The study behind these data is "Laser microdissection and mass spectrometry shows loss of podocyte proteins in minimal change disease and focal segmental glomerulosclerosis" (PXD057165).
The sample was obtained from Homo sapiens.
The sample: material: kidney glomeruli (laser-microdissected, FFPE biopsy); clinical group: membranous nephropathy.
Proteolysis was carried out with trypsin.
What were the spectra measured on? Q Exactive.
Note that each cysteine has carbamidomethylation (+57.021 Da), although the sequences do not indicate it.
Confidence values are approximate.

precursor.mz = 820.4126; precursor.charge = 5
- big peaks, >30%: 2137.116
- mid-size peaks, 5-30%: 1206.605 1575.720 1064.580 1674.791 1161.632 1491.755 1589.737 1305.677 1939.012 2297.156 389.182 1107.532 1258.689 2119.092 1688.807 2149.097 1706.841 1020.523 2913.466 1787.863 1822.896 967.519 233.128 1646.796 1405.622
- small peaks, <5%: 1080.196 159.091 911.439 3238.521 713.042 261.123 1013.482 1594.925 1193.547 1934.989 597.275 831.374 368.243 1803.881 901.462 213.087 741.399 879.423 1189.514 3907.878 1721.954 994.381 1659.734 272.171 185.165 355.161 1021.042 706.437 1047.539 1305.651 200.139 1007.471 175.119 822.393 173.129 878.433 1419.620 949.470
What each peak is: nothing assigned
Peptide call: unassigned